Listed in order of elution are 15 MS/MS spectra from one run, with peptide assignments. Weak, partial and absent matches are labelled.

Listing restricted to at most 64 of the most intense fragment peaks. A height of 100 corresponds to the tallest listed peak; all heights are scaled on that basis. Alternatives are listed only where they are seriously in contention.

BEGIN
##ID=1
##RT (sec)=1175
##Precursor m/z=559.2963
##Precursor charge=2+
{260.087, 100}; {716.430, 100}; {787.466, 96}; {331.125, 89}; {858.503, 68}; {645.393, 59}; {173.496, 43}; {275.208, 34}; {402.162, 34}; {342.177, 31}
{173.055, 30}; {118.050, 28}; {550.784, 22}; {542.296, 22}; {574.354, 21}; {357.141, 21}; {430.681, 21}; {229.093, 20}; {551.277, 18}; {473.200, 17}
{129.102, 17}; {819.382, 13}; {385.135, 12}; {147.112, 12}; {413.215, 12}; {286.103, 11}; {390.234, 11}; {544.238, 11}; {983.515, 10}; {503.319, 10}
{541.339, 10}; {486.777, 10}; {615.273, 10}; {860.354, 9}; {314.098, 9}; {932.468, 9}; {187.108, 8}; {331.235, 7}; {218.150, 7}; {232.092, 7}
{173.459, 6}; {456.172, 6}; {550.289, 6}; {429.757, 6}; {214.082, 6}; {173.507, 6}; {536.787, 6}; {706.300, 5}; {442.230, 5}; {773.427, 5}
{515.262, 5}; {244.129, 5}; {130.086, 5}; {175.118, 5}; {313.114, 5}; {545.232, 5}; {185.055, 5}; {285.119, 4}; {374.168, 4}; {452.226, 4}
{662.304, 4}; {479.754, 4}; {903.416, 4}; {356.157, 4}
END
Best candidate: DGVSNAAVVSAK
Posterior probability: 95%
Matched peaks: 147.112 = y1+, 218.150 = y2+, 503.319 = y5+, 574.354 = y6+, 645.393 = y7+, 173.055 = b2+, 473.200 = b5+, 544.238 = b6+, 615.273 = b7+, 129.102 = y1-H2O+, 130.086 = y1-NH3+, 456.172 = b5-NH3+, 244.129 = a3+, 550.289 = precursor-H2O++, 550.784 = precursor-NH3++

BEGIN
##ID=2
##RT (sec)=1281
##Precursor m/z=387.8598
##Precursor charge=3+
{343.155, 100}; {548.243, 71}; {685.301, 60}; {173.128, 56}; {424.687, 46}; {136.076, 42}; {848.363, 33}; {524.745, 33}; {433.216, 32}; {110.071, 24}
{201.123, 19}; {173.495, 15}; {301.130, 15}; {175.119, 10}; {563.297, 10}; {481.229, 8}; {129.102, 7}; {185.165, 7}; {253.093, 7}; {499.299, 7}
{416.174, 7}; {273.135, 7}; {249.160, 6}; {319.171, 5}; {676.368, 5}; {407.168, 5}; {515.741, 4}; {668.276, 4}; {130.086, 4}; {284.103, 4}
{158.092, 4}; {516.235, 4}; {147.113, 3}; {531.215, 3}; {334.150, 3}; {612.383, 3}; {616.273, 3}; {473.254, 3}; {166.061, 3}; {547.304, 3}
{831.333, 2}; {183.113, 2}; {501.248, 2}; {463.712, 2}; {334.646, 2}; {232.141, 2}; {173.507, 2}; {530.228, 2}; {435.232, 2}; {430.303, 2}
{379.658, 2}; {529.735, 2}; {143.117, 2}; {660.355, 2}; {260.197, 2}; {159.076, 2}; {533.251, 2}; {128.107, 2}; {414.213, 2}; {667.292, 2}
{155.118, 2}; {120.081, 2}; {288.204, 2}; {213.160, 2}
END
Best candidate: ISLYHDNSGR
Posterior probability: 99%
Matched peaks: 175.119 = y1+, 232.141 = y2+, 319.171 = y3+, 433.216 = y4+, 548.243 = y5+, 685.301 = y6+, 343.155 = y6++, 848.363 = y7+, 424.687 = y7++, 481.229 = y8++, 524.745 = y9++, 201.123 = b2+, 158.092 = y1-NH3+, 530.228 = y5-H2O+, 531.215 = y5-NH3+, 667.292 = y6-H2O+, 668.276 = y6-NH3+, 334.150 = y6-H2O++, 831.333 = y7-NH3+, 416.174 = y7-NH3++, 515.741 = y9-H2O++, 516.235 = y9-NH3++, 183.113 = b2-H2O+, 173.128 = a2+, 253.093 = HD internal, 273.135 = YH-CO internal, 301.130 = YH internal, 414.213 = LYH internal, 501.248 = SLYH internal, 110.071 = Imm-H, 136.076 = Imm-Y

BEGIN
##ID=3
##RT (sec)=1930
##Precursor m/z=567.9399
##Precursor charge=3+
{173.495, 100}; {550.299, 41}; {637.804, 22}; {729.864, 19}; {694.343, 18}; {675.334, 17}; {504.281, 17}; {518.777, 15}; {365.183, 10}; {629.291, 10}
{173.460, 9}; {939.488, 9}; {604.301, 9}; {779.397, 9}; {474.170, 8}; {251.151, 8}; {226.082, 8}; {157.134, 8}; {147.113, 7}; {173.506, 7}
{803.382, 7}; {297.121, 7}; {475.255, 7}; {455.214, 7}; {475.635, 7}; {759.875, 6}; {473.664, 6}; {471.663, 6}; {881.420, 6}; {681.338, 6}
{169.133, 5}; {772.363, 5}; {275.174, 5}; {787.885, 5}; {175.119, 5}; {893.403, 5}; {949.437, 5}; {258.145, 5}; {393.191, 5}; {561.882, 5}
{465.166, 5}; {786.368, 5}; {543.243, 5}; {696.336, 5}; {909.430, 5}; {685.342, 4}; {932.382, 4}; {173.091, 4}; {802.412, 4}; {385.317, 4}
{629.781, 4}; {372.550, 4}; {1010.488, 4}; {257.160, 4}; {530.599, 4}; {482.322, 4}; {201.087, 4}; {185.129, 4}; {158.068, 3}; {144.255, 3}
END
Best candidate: ENALDRAEQAEAEQK
Posterior probability: 99%
Matched peaks: 147.113 = y1+, 275.174 = y2+, 475.255 = y4+, 604.301 = y5+, 675.334 = y6+, 803.382 = y7+, 637.804 = y11++, 694.343 = y12++, 729.864 = y13++, 543.243 = b5+, 257.160 = y2-H2O+, 258.145 = y2-NH3+, 786.368 = y7-NH3+, 393.191 = y7-H2O++, 629.291 = y11-NH3++, 685.342 = y12-H2O++, 226.082 = b2-H2O+, 297.121 = b3-H2O+, 681.338 = b6-H2O+, 881.420 = b8-H2O+

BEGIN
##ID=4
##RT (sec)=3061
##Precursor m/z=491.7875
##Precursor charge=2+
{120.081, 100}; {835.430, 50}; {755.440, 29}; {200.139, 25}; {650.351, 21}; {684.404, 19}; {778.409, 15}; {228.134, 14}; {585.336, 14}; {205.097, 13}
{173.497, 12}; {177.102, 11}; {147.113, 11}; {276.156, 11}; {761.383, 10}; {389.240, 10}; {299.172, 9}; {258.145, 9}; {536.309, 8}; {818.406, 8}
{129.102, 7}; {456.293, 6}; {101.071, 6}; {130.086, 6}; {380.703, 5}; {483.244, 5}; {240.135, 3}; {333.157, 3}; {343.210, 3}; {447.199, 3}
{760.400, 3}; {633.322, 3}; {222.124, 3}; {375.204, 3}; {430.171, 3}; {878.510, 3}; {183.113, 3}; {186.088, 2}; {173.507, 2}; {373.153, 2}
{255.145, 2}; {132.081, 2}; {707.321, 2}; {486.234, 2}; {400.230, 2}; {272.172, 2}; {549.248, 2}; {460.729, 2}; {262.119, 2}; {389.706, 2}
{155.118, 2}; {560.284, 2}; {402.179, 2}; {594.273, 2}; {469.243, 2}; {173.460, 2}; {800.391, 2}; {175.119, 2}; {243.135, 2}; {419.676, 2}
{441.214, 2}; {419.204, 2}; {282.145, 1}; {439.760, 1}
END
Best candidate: NLAVELAPR
Posterior probability: 99%
Matched peaks: 175.119 = y1+, 272.172 = y2+, 343.210 = y3+, 456.293 = y4+, 585.336 = y5+, 684.404 = y6+, 755.440 = y7+, 228.134 = b2+, 299.172 = b3+, 255.145 = y2-NH3+, 282.145 = b3-NH3+, 200.139 = a2+
Likely interfering peptide: FGQNFLEK, charge 2, m/z 491.75; its peaks: 147.113 = y1+, 205.097 = b2+, 276.156 = y2+, 333.157 = b3+, 389.240 = y3+, 447.199 = b4+, 536.309 = y4+, 650.351 = y5+, 778.409 = y6+, 835.430 = y7+

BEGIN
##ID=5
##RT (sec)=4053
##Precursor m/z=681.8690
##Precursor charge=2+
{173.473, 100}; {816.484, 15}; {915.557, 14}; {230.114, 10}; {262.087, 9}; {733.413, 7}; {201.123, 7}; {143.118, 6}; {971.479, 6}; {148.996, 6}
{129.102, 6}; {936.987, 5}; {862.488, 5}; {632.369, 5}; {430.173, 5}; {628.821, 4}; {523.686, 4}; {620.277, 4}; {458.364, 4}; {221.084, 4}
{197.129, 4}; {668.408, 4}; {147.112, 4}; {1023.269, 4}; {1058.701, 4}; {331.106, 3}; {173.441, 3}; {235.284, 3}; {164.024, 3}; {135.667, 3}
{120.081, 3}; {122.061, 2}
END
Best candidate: M[+15.9949]NSVVAIDLAVSK
Posterior probability: 90%
Matched peaks: 147.112 = y1+, 632.369 = y6+, 816.484 = y8+, 915.557 = y9+, 262.087 = b2+, 129.102 = y1-H2O+, 331.106 = b3-H2O+, 430.173 = b4-H2O+

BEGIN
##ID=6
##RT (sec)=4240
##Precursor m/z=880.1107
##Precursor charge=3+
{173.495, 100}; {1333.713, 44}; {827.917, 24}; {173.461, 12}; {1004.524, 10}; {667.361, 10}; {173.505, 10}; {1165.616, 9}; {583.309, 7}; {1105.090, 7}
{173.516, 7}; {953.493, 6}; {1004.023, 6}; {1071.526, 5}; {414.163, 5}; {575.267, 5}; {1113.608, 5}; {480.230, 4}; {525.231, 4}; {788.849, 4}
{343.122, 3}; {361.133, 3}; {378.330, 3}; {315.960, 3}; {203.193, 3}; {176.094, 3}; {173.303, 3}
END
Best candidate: GDTSASITGDTLSVPAPVVQHEESIK
Posterior probability: 60%
Could also be: another sequence or form - 40%
Matched peaks: 1165.616 = y10+, 583.309 = y10++, 1333.713 = y12+, 667.361 = y12++, 953.493 = y18++, 1004.023 = y19++, 361.133 = b4+, 343.122 = b4-H2O+, 414.163 = b5-H2O+, 1004.524 = y19++ M+1

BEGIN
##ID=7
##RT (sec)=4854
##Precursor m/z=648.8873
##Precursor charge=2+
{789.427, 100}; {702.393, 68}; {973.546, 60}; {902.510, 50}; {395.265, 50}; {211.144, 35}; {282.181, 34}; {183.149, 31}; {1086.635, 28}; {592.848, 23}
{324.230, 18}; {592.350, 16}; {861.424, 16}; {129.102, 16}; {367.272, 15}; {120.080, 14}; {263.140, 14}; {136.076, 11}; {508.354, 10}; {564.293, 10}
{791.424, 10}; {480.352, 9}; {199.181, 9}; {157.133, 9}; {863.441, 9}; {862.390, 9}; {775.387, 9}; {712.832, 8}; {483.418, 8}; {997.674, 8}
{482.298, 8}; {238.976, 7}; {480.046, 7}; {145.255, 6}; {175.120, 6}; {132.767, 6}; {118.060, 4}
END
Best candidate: LPLAISPAVYPR
Posterior probability: 99%
Matched peaks: 175.120 = y1+, 702.393 = y6+, 789.427 = y7+, 902.510 = y8+, 973.546 = y9+, 1086.635 = y10+, 592.350 = y11++, 211.144 = b2+, 324.230 = b3+, 395.265 = b4+, 508.354 = b5+, 183.149 = a2+, 367.272 = a4+, 480.352 = a5+, 263.140 = VY internal, 282.181 = PLA internal, 482.298 = PLAIS internal, 136.076 = Imm-Y, 592.848 = y11++ M+1

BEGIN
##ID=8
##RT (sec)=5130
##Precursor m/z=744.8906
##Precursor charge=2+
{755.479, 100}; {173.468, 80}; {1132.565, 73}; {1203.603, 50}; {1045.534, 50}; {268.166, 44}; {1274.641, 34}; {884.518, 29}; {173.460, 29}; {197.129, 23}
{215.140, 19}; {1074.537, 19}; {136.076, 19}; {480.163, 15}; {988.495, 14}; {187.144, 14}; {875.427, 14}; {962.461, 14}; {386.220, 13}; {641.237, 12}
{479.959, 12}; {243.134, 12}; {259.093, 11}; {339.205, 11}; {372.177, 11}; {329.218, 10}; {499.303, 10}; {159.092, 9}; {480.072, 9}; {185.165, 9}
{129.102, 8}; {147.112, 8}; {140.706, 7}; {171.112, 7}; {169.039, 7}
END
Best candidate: LTAASC[+58.0055]EPLASVLR
Posterior probability: 90%
Matched peaks: 755.479 = y7+, 884.518 = y8+, 1045.534 = y9+, 1132.565 = y10+, 1203.603 = y11+, 1274.641 = y12+, 215.140 = b2+, 197.129 = b2-H2O+, 268.166 = b3-H2O+, 339.205 = b4-H2O+, 187.144 = a2+

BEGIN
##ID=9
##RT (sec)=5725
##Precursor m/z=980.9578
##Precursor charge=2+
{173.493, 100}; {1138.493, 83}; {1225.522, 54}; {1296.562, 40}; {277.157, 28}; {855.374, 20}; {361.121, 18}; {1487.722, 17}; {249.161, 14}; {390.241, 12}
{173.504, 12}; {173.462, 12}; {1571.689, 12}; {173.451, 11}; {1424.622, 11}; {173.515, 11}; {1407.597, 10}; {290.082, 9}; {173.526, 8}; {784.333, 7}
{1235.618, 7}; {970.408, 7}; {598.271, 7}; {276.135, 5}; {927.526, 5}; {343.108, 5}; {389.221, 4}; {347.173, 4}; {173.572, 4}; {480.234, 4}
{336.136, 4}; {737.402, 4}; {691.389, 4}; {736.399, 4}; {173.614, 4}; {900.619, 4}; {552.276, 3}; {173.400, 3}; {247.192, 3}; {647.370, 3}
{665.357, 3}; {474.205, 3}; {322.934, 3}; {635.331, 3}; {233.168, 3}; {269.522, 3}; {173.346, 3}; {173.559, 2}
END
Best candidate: LYIFQASPADAGEYVC[+58.0055]R
Posterior probability: 99%
Matched peaks: 336.136 = y2+, 598.271 = y4+, 784.333 = y6+, 855.374 = y7+, 970.408 = y8+, 1138.493 = y10+, 1225.522 = y11+, 1296.562 = y12+, 1424.622 = y13+, 1571.689 = y14+, 277.157 = b2+, 390.241 = b3+, 1407.597 = y13-NH3+, 249.161 = a2+, 276.135 = FQ internal, 347.173 = FQA internal, 389.221 = IFQ internal

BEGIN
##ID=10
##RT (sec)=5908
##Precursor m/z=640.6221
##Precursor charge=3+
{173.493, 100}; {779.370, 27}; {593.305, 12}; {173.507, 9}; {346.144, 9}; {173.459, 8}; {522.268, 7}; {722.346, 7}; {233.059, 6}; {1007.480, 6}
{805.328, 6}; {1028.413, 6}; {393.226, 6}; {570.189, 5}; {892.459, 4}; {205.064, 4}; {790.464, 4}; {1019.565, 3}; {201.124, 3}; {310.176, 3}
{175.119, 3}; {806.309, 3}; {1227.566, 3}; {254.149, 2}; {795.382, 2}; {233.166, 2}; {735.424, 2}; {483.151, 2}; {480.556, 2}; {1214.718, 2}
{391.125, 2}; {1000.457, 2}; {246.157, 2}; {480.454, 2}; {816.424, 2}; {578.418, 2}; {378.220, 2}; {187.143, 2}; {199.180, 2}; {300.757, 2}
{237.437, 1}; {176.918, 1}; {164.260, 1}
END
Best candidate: AC[+58.0055]LISM[+15.9949]GYDLGEAEFAR
Posterior probability: 99%
Matched peaks: 175.119 = y1+, 246.157 = y2+, 393.226 = y3+, 522.268 = y4+, 593.305 = y5+, 722.346 = y6+, 779.370 = y7+, 892.459 = y8+, 1007.480 = y9+, 1227.566 = y11+, 233.059 = b2+, 346.144 = b3+, 1028.413 = b9+, 205.064 = a2+, 483.151 = M[+15.9949]GYD internal

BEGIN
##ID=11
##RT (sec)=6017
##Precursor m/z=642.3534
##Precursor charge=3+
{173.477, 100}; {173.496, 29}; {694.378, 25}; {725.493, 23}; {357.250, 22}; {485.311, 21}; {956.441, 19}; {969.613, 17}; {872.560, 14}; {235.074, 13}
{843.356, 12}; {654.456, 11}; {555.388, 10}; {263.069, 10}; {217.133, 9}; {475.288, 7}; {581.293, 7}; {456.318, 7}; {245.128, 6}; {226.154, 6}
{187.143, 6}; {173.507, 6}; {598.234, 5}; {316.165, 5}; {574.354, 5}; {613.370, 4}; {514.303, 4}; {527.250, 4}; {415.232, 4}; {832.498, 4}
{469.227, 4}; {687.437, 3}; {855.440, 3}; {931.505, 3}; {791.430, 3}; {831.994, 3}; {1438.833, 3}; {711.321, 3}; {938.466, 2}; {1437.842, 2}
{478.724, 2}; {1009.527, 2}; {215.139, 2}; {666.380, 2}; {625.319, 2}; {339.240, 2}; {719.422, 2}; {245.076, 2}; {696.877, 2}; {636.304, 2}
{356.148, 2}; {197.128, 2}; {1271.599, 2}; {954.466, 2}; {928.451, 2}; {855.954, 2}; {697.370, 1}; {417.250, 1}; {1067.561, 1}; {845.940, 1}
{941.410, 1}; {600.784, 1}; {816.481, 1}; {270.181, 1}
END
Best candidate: TC[+58.0055]PKPEELPFAVVVPLK
Posterior probability: 99%
Matched peaks: 357.250 = y3+, 456.318 = y4+, 555.388 = y5+, 654.456 = y6+, 725.493 = y7+, 872.560 = y8+, 969.613 = y9+, 485.311 = y9++, 1437.842 = y13+, 719.422 = y13++, 831.994 = y15++, 263.069 = b2+, 843.356 = b7+, 956.441 = b8+, 478.724 = b8++, 527.250 = b9++, 600.784 = b10++, 1271.599 = b11+, 636.304 = b11++, 339.240 = y3-H2O+, 235.074 = a2+, 928.451 = a8+, 197.128 = VP internal, 217.133 = PF-CO internal, 226.154 = PK internal, 245.128 = PF internal, 270.181 = AVV internal, 316.165 = PFA internal, 356.148 = PEE internal, 415.232 = PFAV internal, 417.250 = FAVV internal, 469.227 = PEEL internal, 514.303 = PFAVV internal, 581.293 = PKPEE internal, 613.370 = PFAVVV internal, 694.378 = PKPEEL internal, 832.498 = y15++ M+1, 1438.833 = y13+ M+1

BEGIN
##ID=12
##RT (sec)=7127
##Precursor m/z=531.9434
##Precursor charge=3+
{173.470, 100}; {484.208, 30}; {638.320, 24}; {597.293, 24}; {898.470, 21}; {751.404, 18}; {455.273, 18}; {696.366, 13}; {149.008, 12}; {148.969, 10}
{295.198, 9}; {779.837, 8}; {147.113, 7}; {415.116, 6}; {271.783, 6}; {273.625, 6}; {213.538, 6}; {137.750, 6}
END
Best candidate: DPEAAIVFINDYVK
Posterior probability: 90%
Matched peaks: 147.113 = y1+, 638.320 = y5+, 751.404 = y6+, 898.470 = y7+, 484.208 = b5+, 597.293 = b6+, 696.366 = b7+

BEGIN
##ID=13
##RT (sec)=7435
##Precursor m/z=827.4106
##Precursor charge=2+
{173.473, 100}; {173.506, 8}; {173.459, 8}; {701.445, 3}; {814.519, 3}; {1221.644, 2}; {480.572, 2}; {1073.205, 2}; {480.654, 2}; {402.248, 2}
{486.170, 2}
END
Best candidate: LSC[+58.0055]AEDYLSLVLNR
Posterior probability: 60%
Could also be: another sequence or form - 40%
Matched peaks: 402.248 = y3+, 814.519 = y7+, 1221.644 = y10+

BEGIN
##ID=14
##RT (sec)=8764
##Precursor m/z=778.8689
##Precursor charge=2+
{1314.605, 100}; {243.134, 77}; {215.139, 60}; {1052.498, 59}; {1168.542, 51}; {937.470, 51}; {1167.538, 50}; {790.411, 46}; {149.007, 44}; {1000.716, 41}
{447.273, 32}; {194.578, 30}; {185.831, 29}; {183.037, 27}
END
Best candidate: IEFDDFVEC[+58.0055]LLR
Posterior probability: 90%
Matched peaks: 790.411 = y6+, 937.470 = y7+, 1052.498 = y8+, 1167.538 = y9+, 1314.605 = y10+, 243.134 = b2+, 215.139 = a2+, 1168.542 = y9+ M+1

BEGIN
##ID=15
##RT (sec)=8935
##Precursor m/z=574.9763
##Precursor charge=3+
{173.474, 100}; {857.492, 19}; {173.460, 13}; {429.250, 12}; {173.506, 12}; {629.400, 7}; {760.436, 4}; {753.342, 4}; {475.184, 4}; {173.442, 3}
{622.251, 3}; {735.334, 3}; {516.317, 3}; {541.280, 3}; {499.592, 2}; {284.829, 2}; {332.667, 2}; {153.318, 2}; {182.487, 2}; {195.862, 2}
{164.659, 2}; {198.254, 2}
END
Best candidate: IDFETFLPMLQAVAK
Posterior probability: 90%
Matched peaks: 516.317 = y5+, 629.400 = y6+, 760.436 = y7+, 857.492 = y8+, 429.250 = y8++, 753.342 = b6+, 735.334 = b6-H2O+, 541.280 = PMLQA internal

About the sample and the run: The sample derives from Sus scrofa. Recorded for this sample: material: vocal fold; treatment: native (not decellularized). Digestion enzyme: trypsin. Analysis was carried out on Orbitrap Fusion.